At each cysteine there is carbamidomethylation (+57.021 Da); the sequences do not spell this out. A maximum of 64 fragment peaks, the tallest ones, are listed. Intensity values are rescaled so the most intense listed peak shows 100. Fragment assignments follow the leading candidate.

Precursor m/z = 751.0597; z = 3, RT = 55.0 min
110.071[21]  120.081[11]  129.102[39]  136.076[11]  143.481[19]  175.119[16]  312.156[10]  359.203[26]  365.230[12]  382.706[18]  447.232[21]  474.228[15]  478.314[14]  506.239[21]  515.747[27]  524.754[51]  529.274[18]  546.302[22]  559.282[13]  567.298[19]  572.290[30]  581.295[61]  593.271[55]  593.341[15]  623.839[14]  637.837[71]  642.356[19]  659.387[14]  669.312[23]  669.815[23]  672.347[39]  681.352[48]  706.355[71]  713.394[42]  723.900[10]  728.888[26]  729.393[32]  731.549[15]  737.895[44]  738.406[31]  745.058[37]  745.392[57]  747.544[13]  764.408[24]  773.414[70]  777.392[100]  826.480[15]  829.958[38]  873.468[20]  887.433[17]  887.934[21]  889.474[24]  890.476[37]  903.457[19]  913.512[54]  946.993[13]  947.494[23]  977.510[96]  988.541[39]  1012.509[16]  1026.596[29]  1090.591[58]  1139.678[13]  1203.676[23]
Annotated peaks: 777.392 is y7, 977.510 is y9, 637.837 is b11^2+, 706.355 is y6, 773.414 is b14^2+, 581.295 is b10^2+, 1090.591 is y10, 745.392 is precursor-NH3^3+, 593.271 is y5, 913.512 is y9-CH4SO, 524.754 is b9^2+, 681.352 is b12^2+, 737.895 is b13^2+, 713.394 is y7-CH4SO, 672.347 is b12-H2O^2+, 829.958 is b15^2+, 890.476 is y8, 745.058 is precursor-H2O^3+, 729.393 is b13-H2O^2+ 13C, 572.290 is b10-H2O^2+, 1026.596 is y10-CH4SO, 515.747 is b9-H2O^2+, 359.203 is y3, 728.888 is b13-H2O^2+, 764.408 is b14-H2O^2+, 1203.676 is y11, 947.494 is b17^2+ 13C, 506.239 is y4, 887.934 is y16^2+ 13C, 110.071 is immonium H, 873.468 is b16^2+, 642.356 is y6-CH4SO, 529.274 is y5-CH4SO, 887.433 is y16^2+, 1012.509 is y18^2+, 175.119 is y1, 593.341 is b5, 474.228 is b8^2+, 826.480 is y8-CH4SO, 478.314 is b4, 1139.678 is y11-CH4SO, 946.993 is b17^2+, 365.230 is b3
Best candidate: KVHIN[+0.9840]GCHTLLSLALSM[+15.9949]PSR
Reliability: high, 98%
Mods: deamidation on N5 and oxidation on M17 | Formula: C96H163N29O29S2 | Error: -1.8 ppm | Bond coverage: 15 of 19 | Species: Caenorhabditis elegans | Observed mass: 2250.157 Da

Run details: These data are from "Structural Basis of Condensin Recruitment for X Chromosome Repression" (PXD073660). The biological material was derived from Caenorhabditis elegans. Sample details: treatment: BS3 cross-linking; dose: 0.5 mM BS3; extract: in-gel trypsin digest of cross-linked bands. The sample was digested using trypsin. Measurements were performed with Orbitrap Ascend as the instrument.